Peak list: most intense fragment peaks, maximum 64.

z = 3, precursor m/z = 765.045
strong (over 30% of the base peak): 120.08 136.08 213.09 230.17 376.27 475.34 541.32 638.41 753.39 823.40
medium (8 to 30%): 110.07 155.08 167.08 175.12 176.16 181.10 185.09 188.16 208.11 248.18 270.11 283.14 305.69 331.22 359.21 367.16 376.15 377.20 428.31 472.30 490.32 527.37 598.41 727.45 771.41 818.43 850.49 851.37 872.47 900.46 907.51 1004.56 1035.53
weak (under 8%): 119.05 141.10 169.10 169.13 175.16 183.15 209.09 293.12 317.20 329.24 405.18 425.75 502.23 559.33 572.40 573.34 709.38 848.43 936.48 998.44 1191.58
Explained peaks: imm F = 120.08 | imm Y = 136.08 | int(PG) = 155.08 | int(PD-CO) = 185.09 | int(PD) = 213.09 | tag ion = 230.17 | int(GPD) = 270.11 | a1 = 331.22 | b1 = 359.21 | int(PGPD) = 367.16 | int(PDY) = 376.15 | y1 = 376.27 | y5^2 = 425.75 | b2 = 472.30 | y2 = 475.34 | b3-H3PO4 = 541.32 | y3 = 638.41 | y5 = 850.49 | b5 = 851.37 | b6-H3PO4 = 900.46 | y6 = 907.51 | b6 = 998.44 | y7 = 1004.56 | b8-H3PO4 = 1191.58
Ranking: {"[TMT6plex]-ELS[Phospho]PDFYQPGPDYVK[TMT6plex]": "near certain"}
Modifications: a TMT 6/10/11-plex tag on the N-terminus, phosphorylation on S3 and a TMT 6/10/11-plex tag on K15
Chemical formula: C98[13C]8H156N19[15N]2O33P
Calculated monoisotopic mass: 2292.1121 Da
Cleavages seen: 10 of 14
Source protein: Junctophilin-1 (JPH1, Q9HDC5)
Location: 411-425
Taxon: Homo sapiens
Measured neutral mass: 2292.113 Da

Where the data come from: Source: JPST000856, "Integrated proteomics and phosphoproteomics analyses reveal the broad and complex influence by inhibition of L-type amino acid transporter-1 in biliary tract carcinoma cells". The sample was obtained from Homo sapiens. Conditions of this sample: strain: KKU-213; material: biliary tract cancer cells; extract: IMAC phosphopeptide enrichment. enzyme=trypsin. These spectra were measured on Q Exactive.